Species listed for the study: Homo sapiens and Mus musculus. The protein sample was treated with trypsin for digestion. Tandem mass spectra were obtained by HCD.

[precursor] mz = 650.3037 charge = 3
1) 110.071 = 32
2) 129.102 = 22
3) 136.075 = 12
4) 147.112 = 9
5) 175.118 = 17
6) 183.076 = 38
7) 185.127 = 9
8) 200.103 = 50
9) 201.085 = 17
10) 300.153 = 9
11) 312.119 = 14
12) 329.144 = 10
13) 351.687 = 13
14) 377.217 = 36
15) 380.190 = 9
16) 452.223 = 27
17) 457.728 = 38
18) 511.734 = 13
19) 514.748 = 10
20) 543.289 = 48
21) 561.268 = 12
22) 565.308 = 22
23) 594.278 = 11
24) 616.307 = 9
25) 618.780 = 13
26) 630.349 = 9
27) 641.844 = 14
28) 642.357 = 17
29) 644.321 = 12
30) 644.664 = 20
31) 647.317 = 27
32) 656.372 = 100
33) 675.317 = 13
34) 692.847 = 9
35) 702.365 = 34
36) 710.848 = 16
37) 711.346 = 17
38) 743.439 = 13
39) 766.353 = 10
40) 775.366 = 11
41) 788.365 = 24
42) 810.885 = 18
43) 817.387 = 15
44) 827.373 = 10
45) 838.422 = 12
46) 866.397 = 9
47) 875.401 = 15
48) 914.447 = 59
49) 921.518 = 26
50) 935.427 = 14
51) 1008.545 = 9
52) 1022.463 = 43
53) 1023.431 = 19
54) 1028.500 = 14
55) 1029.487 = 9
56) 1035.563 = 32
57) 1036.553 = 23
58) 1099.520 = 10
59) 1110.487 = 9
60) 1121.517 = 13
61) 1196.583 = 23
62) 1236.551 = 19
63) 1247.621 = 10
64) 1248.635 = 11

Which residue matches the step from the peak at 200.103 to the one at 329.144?
A residue mass of 129.043, that of glutamate (E), matches the observed gap of 129.041.

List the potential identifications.
AQEAEALDVSFGHSSSSAR [99%]

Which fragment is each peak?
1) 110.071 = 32 H immonium
2) 129.102 = 22 ?
3) 136.075 = 12 ?
4) 147.112 = 9 ?
5) 175.118 = 17 y1
6) 183.076 = 38 b2-NH3
7) 185.127 = 9 ?
8) 200.103 = 50 b2
9) 201.085 = 17 ?
10) 300.153 = 9 internal-ALD
11) 312.119 = 14 b3-NH3
12) 329.144 = 10 b3
13) 351.687 = 13 ?
14) 377.217 = 36 ?
15) 380.190 = 9 ?
16) 452.223 = 27 ?
17) 457.728 = 38 ?
18) 511.734 = 13 y10(2+)
19) 514.748 = 10 ?
20) 543.289 = 48 ?
21) 561.268 = 12 y11(2+)
22) 565.308 = 22 ?
23) 594.278 = 11 y6
24) 616.307 = 9 ?
25) 618.780 = 13 y12(2+)
26) 630.349 = 9 ?
27) 641.844 = 14 ?
28) 642.357 = 17 ?
29) 644.321 = 12 ?
30) 644.664 = 20 ?
31) 647.317 = 27 ?
32) 656.372 = 100 ?
33) 675.317 = 13 y13(2+)
34) 692.847 = 9 ?
35) 702.365 = 34 ?
36) 710.848 = 16 y14(2+)
37) 711.346 = 17 y14(2+) M+1
38) 743.439 = 13 ?
39) 766.353 = 10 y15-H2O(2+)
40) 775.366 = 11 y15(2+)
41) 788.365 = 24 y8
42) 810.885 = 18 y16(2+)
43) 817.387 = 15 ?
44) 827.373 = 10 ?
45) 838.422 = 12 ?
46) 866.397 = 9 y17-H2O(2+)
47) 875.401 = 15 y17(2+)
48) 914.447 = 59 ?
49) 921.518 = 26 ?
50) 935.427 = 14 y9
51) 1008.545 = 9 ?
52) 1022.463 = 43 y10
53) 1023.431 = 19 ?
54) 1028.500 = 14 ?
55) 1029.487 = 9 ?
56) 1035.563 = 32 ?
57) 1036.553 = 23 ?
58) 1099.520 = 10 ?
59) 1110.487 = 9 ?
60) 1121.517 = 13 y11
61) 1196.583 = 23 ?
62) 1236.551 = 19 y12
63) 1247.621 = 10 ?
64) 1248.635 = 11 ?
Another precursor seems to contribute: SRIADLPPANPDHIGGYR/3 at m/z 650.34, with y4 452.22, b5 543.29, y5 565.31, b6 656.37, y6 702.37, y7 817.39, y8 914.45, y10 1099.52, y11 1196.58